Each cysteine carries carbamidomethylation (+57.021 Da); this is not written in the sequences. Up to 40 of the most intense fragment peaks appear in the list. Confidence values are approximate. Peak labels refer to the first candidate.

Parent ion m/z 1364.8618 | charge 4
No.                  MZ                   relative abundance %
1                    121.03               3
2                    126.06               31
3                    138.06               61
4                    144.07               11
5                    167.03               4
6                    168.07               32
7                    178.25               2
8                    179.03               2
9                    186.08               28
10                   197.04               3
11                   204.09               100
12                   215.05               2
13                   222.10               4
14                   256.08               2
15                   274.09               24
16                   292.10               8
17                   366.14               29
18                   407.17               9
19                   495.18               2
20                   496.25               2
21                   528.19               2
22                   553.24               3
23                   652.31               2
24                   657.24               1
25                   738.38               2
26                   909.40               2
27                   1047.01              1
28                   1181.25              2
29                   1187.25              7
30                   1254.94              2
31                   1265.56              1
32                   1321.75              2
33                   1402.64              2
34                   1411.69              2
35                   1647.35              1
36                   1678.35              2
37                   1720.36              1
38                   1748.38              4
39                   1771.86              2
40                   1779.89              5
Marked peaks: 138.06 [HexNAc fragment], 144.07 [HexNAc fragment], 168.07 [HexNAc-2H2O], 186.08 [HexNAc-H2O], 204.09 [HexNAc], 274.09 [NeuAc-H2O], 292.10 [NeuAc], 366.14 [HexHexNAc], 496.25 [b5], 528.19 [Hex2HexNAc], 553.24 [y5], 652.31 [y6], 657.24 [HexHexNAcNeuAc], 738.38 [b7], 909.40 [y8], 1402.64 [y12], 1678.35 [Y0++], 1779.89 [Y1++]
Putative peptide: VPNNALEGLENLTALYLQHNEIQEVGSSM[+15.9949]R, glycosylated (about 2101 Da of glycan, composition uncertain)
Confidence in the match: fairly high, 90%
Neutral mass: 5455.418 Da

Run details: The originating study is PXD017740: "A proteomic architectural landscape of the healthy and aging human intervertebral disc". The biological source of the sample is Homo sapiens. Sample details: material: intervertebral disc; extract: 4M guanidine hydrochloride extract, tryptic peptides; fraction: high pH reversed-phase fraction 2. Protease: trypsin. Instrument: Orbitrap Fusion Lumos, HCD.